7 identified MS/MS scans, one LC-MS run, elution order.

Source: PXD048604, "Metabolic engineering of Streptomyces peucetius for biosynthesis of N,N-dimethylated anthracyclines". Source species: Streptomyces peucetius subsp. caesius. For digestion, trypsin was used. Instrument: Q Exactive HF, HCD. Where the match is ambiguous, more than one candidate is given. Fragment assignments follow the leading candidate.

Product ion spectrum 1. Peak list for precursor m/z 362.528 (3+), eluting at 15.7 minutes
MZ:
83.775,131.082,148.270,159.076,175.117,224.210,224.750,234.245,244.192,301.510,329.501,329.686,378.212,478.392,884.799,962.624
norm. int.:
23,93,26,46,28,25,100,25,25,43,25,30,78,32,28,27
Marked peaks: 175.117 [y1], 329.686 [y5++], 378.212 [y6++], 159.076 [b2], 131.082 [a2]
Candidates:
1) SAATPPTERR [0.90]
Explained intensity: 42%
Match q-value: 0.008
Residues the ladder does not order: S1-A2, A3-T4, P6-R9

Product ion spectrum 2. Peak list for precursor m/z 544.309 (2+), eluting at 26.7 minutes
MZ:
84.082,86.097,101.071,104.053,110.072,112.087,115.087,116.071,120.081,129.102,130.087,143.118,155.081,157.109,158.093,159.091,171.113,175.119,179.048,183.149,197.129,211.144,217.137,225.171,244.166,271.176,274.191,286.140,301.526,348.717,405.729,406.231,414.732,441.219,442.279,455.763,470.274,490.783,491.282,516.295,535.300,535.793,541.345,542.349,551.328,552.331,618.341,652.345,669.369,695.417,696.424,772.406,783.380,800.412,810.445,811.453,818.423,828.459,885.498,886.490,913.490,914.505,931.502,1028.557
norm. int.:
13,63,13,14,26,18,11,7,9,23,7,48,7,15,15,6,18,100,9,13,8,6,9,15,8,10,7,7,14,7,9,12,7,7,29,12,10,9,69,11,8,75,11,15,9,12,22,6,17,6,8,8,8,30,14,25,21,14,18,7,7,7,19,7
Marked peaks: 175.119 [y1], 618.341 [y6], 818.423 [y8], 931.502 [y9], 470.274 [b4], 669.369 [b7], 800.412 [b8], 913.490 [b9], 157.109 [y1-H2O], 158.093 [y1-NH3], 271.176 [y2-NH3], 652.345 [b7-NH3], 783.380 [b8-NH3], 442.279 [a4], 885.498 [a9], 535.300 [precursor-H2O++], 535.793 [precursor-NH3++], 86.097 [imm L/I], 104.053 [imm M], 112.087 [imm R-NH3]
Candidates:
1) RIAEGAAMIR [0.99]
Explained intensity: 47%
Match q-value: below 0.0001
Residues the ladder does not order: A3-E4, G5-A7

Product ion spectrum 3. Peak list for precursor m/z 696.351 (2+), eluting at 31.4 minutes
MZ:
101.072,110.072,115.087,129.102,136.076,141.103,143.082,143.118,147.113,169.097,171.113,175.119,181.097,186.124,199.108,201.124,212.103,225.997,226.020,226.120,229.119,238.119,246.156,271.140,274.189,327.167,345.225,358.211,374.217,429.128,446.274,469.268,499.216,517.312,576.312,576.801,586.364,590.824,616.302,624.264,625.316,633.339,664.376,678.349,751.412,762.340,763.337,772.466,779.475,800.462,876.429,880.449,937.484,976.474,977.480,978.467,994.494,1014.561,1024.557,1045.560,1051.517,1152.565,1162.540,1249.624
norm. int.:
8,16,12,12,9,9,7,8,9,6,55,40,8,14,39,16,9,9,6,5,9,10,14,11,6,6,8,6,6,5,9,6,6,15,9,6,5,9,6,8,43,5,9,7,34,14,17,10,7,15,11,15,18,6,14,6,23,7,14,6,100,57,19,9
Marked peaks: 175.119 [y1], 246.156 [y2], 345.225 [y3], 446.274 [y4], 517.312 [y5], 664.376 [y6], 751.412 [y7], 880.449 [y8], 937.484 [y9], 994.494 [y10], 1051.517 [y11], 1152.565 [y12], 1249.624 [y13], 625.316 [y13++], 143.082 [b2], 976.474 [y10-H2O], 977.480 [y10-NH3], 616.302 [y13-H2O++], 115.087 [a2], 141.103 [internal AP-CO], 143.118 [internal VA-CO], 169.097 [internal AP], 171.113 [internal VA], 181.097 [internal PT-H2O], 199.108 [internal PT], 201.124 [internal TV], 327.167 [internal APTG], 499.216 [internal PTGGGE]
Candidates:
1) AAPTGGGESFATVAR [0.99]
Explained intensity: 64%
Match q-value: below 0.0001
Residues the ladder does not order: none

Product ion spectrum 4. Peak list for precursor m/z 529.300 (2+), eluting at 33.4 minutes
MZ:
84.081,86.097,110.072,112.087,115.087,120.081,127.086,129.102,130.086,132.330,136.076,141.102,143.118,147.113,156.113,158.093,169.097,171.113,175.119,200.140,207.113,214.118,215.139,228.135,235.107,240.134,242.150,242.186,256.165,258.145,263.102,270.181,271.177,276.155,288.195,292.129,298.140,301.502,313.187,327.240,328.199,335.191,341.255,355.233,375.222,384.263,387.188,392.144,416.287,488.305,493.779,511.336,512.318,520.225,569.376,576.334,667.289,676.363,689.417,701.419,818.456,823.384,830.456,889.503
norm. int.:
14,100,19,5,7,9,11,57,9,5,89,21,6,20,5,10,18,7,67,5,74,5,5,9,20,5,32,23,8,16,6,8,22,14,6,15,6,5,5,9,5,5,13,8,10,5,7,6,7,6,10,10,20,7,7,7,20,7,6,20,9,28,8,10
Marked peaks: 147.113 [y1], 335.191 [y3], 576.334 [y6], 689.417 [y7], 818.456 [y8], 889.503 [y9], 493.779 [y10++], 169.097 [b2], 240.134 [b3], 129.102 [y1-H2O], 130.086 [y1-NH3], 141.102 [a2], 242.150 [internal LAG], 258.145 [internal GLS], 298.140 [internal PAE], 355.233 [internal LAGL], 84.081 [imm K-NH3], 86.097 [imm L/I]
Candidates:
1) APAELAGLSTK [0.99]
Explained intensity: 35%
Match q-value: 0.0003
Residues the ladder does not order: A6-L8, S9-T10
Apparently also in the isolation window: AYGVFDEEK (2+, m/z 529.25): 235.107 [b2], 276.155 [y2], 292.129 [b3], 520.225 [y4], 667.289 [y5], 823.384 [y7]

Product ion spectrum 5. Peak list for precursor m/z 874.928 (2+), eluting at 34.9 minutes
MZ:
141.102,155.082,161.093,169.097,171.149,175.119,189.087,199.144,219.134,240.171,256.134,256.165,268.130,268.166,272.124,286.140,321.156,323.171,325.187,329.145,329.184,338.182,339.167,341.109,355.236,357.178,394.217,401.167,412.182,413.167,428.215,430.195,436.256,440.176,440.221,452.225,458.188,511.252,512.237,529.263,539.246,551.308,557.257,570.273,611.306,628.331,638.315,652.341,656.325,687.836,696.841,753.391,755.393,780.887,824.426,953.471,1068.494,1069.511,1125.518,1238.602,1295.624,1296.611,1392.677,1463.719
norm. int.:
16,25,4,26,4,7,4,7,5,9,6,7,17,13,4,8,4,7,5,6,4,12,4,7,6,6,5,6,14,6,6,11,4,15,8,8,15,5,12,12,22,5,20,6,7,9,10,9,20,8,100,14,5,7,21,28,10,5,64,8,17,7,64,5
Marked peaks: 175.119 [y1], 338.182 [y2], 452.225 [y3], 652.341 [y5], 753.391 [y6], 824.426 [y7], 953.471 [y8], 1068.494 [y9], 1125.518 [y10], 1238.602 [y11], 1295.624 [y12], 1392.677 [y13], 696.841 [y13++], 1463.719 [y14], 780.887 [y15++], 189.087 [b2], 286.140 [b3], 357.178 [b4], 511.252 [b6], 321.156 [y2-NH3], 687.836 [y13-H2O++], 268.130 [b3-H2O], 339.167 [b4-H2O], 161.093 [a2], 329.184 [a4], 141.102 [internal PA-CO], 155.082 [internal PG], 169.097 [internal PA], 268.166 [internal PGI], 323.171 [internal PAPG], 325.187 [internal PGIG], 436.256 [internal PAPGI]
Candidates:
1) TSPAPGIGDEATTVNYR [0.99]
Explained intensity: 65%
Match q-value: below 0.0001
Residues the ladder does not order: T1-S2, T13-V14

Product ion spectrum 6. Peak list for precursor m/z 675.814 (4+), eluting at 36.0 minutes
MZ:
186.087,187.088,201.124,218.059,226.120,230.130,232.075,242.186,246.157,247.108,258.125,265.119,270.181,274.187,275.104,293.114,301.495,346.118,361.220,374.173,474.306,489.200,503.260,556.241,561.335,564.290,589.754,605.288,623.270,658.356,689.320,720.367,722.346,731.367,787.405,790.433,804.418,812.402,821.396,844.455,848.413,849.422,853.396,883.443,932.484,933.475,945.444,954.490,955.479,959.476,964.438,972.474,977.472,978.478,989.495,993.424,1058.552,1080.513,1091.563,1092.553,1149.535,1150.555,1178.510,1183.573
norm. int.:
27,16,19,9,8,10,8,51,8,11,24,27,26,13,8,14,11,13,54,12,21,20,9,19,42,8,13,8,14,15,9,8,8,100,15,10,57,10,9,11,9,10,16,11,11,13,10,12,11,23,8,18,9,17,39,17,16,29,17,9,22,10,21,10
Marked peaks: 274.187 [y2], 361.220 [y3], 474.306 [y4], 561.335 [y5], 804.418 [y7], 932.484 [y8], 989.495 [y9], 1149.535 [y10], 186.087 [b2], 623.270 [b5], 1178.510 [b10], 589.754 [b10++], 658.356 [y6-NH3], 787.405 [y7-NH3], 972.474 [y9-NH3], 346.118 [internal C[+57.0215]GQ], 556.241 [internal PQNTD]
Candidates:
1) NANWHPQNTDLSTAC[+57.0215]GQENSISVR picked at isotope +1 [0.90]
Explained intensity: 36%
Residues the ladder does not order: N1-A2, N3-H5, P6-D10, L11-A14, E18-N19, V23-R24

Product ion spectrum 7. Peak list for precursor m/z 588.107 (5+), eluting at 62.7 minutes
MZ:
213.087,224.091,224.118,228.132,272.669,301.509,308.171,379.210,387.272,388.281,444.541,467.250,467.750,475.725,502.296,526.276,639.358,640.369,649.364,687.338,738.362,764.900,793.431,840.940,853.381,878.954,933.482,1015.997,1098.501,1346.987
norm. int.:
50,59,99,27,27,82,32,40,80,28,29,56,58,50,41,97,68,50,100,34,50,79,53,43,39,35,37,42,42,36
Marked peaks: 387.272 [y3], 502.296 [y4], 649.364 [y5], 933.482 [y7], 467.250 [y7++], 764.900 [y13++], 878.954 [y15++], 1015.997 [y18++], 308.171 [b3], 379.210 [b4], 526.276 [b5], 639.358 [b6], 793.431 [b8], 228.132 [internal GLG], 467.750 [y7++ iso1]
Candidates:
1) LGHAFIPGLGGC[+57.0215]DIGGRPIDFHFDVLR [0.90]
Explained intensity: 54%
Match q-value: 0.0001
Residues the ladder does not order: L1-H3, P7-G8, G10-C12, D13-I14, G15-D20, F21-H22, V25-R27